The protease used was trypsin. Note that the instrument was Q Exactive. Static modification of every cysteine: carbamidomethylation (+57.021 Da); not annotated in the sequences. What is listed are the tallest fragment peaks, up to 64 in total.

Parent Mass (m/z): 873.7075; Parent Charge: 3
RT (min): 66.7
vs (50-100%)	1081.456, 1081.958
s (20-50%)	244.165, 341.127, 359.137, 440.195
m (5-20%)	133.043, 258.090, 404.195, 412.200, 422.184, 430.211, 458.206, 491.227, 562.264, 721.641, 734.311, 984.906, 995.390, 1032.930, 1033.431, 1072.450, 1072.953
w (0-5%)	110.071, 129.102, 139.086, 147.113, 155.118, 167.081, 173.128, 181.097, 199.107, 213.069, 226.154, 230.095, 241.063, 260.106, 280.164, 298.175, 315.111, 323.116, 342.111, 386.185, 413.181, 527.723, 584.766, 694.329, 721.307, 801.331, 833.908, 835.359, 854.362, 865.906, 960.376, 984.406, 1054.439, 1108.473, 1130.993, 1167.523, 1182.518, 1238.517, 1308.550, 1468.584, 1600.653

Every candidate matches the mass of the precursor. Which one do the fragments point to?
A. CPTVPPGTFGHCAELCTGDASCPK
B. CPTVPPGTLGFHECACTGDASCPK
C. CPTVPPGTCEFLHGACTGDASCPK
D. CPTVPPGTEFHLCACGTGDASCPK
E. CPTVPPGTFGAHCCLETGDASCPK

Answer: A
A count of matched b and y ions gives 18 for A, 16 for B, 16 for C, 15 for D and 15 for E.

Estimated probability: 99%
Fragment assignments:
147.11,y1
244.17,y2
404.20,y3
491.23,y4
562.26,y5
734.31,y7
835.36,y8
995.39,y9
1108.47,y10
1308.55,y12
1468.58,y13
984.41,y18++
1032.93,y19++
1081.46,y20++
1130.99,y21++
258.09,b2
359.14,b3
458.21,b4
129.10,y1-H2O
226.15,y2-H2O
386.19,y3-H2O
1072.45,y20-H2O++
341.13,b3-H2O
440.20,b4-H2O
133.04,a1
230.10,a2
430.21,a4
181.10,PT-H2O internal
199.11,PT internal
280.16,PTV-H2O internal
298.18,PTV internal
110.07,H immonium
984.91,y18++ isotope
1033.43,y19++ isotope
1072.95,y20-H2O++ isotope
1081.96,y20++ isotope